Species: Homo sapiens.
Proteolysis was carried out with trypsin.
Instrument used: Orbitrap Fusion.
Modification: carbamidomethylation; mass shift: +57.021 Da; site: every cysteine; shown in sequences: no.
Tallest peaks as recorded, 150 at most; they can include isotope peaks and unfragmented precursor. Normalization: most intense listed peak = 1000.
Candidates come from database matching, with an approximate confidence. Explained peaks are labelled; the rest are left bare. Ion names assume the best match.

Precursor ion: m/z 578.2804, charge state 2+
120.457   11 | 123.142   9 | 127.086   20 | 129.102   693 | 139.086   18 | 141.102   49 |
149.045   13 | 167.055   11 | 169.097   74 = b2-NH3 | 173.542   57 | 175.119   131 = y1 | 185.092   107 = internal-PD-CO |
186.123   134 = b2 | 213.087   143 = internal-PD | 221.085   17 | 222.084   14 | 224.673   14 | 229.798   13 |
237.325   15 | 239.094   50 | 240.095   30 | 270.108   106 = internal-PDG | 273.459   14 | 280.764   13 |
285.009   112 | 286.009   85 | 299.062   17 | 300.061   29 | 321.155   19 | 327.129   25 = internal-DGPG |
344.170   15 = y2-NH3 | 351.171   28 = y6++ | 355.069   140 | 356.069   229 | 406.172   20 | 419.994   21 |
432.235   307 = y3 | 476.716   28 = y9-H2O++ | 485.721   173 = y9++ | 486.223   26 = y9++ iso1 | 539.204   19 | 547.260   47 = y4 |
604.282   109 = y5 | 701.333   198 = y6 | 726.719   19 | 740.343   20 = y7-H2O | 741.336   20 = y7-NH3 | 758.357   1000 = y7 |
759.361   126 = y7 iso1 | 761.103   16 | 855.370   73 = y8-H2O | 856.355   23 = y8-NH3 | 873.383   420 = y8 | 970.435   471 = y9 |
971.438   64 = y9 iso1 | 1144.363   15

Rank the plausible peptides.
GKPDGPGDAWR, probability 99%

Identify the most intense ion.
The annotation at m/z 758.357 is y7, which stands for the last 7 residues (GPGDAWR), charge 1+.

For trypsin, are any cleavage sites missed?
No.

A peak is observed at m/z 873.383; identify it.
The signal at m/z 873.383 corresponds to y8, namely the last 8 residues (DGPGDAWR), charge 1+.

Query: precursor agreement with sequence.
Expected m/z 578.2807; deviation -0.5 ppm.